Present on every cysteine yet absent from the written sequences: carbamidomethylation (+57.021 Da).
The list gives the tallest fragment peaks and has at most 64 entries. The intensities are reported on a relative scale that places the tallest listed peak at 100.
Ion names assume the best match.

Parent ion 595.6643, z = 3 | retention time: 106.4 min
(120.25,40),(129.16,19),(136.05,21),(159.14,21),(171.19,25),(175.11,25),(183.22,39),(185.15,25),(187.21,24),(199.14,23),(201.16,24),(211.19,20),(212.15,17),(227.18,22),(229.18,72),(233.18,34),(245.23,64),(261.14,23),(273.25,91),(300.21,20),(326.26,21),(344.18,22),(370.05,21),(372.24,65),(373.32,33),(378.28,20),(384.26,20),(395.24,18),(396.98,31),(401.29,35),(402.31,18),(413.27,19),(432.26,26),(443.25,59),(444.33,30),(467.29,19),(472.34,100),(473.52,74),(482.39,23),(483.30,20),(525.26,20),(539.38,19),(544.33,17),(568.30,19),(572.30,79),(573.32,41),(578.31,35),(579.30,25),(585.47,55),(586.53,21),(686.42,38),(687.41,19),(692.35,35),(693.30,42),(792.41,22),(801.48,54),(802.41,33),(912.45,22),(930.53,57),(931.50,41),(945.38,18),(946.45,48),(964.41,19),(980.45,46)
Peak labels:
- Imm-F, 120.25
- y1, 175.11
- y3++, 201.16
- a2, 245.23
- b2, 273.25
- a3 or y6++, 344.18
- b3, 372.24
- y3-NH3, 384.26
- y3, 401.29
- b4, 443.25
- y4, 472.34
- a5, 544.33
- b5, 572.30
- y5, 585.47
- y5 iso1, 586.53
- y6, 686.42
- y6 iso1, 687.41
- b13++, 693.30
- y7, 801.48
- y7 iso1, 802.41
- y8, 930.53
- y8 iso1, 931.50
Best hit: (+26)-VFVAEPSVEDTIAILR
Est. probability: 0.90
Calculated mass: 1783.9720 Da
Error: -0.5 ppm
Explained intensity: 47%
Cleavages seen: 11 of 15
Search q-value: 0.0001
Stretches of unproven order: V1-F2, P6-V8

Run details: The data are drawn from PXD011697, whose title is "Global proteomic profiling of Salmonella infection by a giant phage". Experimental condition: organism: Salmonella enterica serovar Typhimurium; material: cells; medium: M9CA medium with glucose. Cleaved with trypsin. The measurements were made on Orbitrap Fusion Lumos. Fragment masses are of low resolution, good to about 0.5 m/z.